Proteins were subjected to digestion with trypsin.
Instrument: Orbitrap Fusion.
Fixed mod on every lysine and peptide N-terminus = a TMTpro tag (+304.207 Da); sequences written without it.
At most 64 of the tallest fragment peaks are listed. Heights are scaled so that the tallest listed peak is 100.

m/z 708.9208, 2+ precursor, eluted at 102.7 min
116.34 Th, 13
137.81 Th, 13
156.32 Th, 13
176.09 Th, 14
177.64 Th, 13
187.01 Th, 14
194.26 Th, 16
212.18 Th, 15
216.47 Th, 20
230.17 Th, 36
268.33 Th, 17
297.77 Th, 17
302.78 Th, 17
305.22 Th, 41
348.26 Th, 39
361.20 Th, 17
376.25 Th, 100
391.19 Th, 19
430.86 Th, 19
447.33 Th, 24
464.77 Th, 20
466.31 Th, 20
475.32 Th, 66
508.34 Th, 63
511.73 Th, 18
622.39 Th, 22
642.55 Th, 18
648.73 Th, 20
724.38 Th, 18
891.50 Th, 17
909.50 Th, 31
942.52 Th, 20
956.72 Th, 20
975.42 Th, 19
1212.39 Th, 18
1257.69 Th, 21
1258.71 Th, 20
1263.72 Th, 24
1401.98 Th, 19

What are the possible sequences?
AVFTADGK (prob. 85%)

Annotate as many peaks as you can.
| m/z | ion |
|---|---|
| 376.25 | b1 |
| 475.32 | b2 |
| 508.34 | y2 |
| 305.22 | tag ion |
| 348.26 | a1 |
| 909.50 | b6 |
| 447.33 | a2 |
| 622.39 | b3 |
| 942.52 | y6 |

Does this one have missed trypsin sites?
No, none.